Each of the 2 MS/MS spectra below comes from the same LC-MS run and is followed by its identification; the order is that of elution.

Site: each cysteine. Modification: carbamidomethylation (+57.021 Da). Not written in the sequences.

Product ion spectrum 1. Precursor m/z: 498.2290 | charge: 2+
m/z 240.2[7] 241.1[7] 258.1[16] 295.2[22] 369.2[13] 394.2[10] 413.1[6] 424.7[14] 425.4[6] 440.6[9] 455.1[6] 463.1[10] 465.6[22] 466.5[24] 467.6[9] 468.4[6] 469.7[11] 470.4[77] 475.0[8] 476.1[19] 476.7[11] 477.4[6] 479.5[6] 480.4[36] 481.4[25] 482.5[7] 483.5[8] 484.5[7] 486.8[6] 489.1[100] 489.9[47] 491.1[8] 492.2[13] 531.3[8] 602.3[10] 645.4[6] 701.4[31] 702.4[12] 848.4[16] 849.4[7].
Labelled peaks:
m/z 295.2: y2
m/z 394.2: y3
m/z 258.1: b2
m/z 531.3: b4
m/z 602.3: b5
m/z 701.4: b6
m/z 848.4: b7
m/z 240.2: b2-H2O
m/z 241.1: b2-NH3
m/z 489.1: precursor-H2O^2+
m/z 702.4: b6 13C
Peptide call: KECLAVM(+15.99)E (fairly confident, 95%)

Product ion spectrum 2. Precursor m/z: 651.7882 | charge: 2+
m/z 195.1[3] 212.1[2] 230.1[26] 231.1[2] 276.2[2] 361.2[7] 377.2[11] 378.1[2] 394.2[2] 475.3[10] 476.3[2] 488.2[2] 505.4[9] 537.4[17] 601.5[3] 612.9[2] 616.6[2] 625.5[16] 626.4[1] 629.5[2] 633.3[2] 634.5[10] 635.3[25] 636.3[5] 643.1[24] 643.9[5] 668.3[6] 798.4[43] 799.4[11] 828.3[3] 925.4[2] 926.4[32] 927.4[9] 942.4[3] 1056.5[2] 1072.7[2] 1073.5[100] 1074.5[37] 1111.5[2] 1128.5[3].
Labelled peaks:
m/z 361.2: y2
m/z 475.3: y3
m/z 635.3: y4
m/z 798.4: y5
m/z 926.4: y6
m/z 1073.5: y7
m/z 537.4: y7^2+
m/z 601.5: y8^2+
m/z 230.1: b2
m/z 377.2: b3
m/z 505.4: b4
m/z 668.3: b5
m/z 828.3: b6
m/z 942.4: b7
m/z 1128.5: b8
m/z 1056.5: y7-NH3
m/z 212.1: b2-H2O
m/z 488.2: b4-NH3
m/z 925.4: b7-NH3
m/z 1111.5: b8-NH3
m/z 643.1: precursor-H2O^2+
m/z 378.1: b3 13C
m/z 476.3: y3 13C
m/z 636.3: y4 13C
m/z 799.4: y5 13C
m/z 927.4: y6 13C
m/z 1074.5: y7 13C
Peptide call: TQFQYCNWR (confident, 99%)

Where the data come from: Recorded for this sample: run type: standard; material: synthetic tryptic peptide pool. MS/MS on Orbitrap Fusion ETD, fragmentation by CID. Fragments were measured at unit resolution, so match them within 0.5 m/z. Sample: chemically synthesised peptides.